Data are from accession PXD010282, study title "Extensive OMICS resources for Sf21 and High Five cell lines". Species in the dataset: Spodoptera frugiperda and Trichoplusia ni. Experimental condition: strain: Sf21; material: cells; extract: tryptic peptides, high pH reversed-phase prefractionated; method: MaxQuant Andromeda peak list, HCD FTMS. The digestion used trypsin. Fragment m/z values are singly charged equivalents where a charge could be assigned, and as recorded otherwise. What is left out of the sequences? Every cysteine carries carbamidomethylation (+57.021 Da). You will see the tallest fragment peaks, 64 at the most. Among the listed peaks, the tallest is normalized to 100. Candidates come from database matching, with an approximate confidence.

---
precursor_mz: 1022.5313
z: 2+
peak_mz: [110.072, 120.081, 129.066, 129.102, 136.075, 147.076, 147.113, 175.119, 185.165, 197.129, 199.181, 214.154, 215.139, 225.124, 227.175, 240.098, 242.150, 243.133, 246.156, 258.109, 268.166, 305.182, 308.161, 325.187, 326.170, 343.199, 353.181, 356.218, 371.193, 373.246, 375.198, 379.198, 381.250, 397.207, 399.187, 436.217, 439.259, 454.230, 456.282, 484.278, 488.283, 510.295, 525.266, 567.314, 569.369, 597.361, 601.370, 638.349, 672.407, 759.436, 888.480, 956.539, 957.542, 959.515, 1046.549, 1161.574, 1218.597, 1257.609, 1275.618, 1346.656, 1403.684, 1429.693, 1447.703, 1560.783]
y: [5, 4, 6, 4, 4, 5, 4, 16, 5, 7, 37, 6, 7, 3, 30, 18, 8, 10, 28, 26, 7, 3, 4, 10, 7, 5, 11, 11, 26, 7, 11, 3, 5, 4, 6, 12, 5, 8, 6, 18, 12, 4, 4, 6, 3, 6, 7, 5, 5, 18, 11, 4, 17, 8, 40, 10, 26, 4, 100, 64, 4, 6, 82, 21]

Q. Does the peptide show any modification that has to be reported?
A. No modifications to list.

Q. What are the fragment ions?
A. y1 (175.12); y2 (246.16); y3 (375.20); y4 (488.28); y5 (601.37); y6 (672.41); y7 (759.44); y8 (888.48); y9 (959.52); y10 (1046.55); y11 (1161.57); y12 (1218.60); y13 (1275.62); y14 (1346.66); y15 (1447.70); y16 (1560.78); b2 (227.18); b3 (356.22); b4 (484.28); b5 (597.36); y13-H2O (1257.61); y15-H2O (1429.69); a2 (199.18); a4 (456.28); a5 (569.37); internal AG (129.07); internal LT-H2O (197.13); internal QL-CO (214.15); internal LT (215.14); internal IE-H2O (225.12); internal EQ-H2O (240.10); internal QL (242.15); internal IE (243.13); internal EQ (258.11); internal QLT-H2O (325.19); internal QLT (343.20); internal IEQ-H2O (353.18); internal IEQ (371.19)

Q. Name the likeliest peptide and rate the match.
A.
1) LIEQLTAGGDSAESALLEAR [secure, 99%]

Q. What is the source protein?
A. Uncharacterized protein C05D11.1-like (LOC118273517, A0A9R0EU95, Spodoptera frugiperda), residues 714 to 733; number of other genes with the same peptide: 1.

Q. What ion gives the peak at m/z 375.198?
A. The signal at m/z 375.198 corresponds to y3, namely the last 3 residues (EAR), charge 1+.

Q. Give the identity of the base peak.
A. m/z: 1275.618 | Ion: y13 | Description: the last 13 residues (GGDSAESALLEAR), charge 1+

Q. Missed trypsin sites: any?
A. Zero missed sites.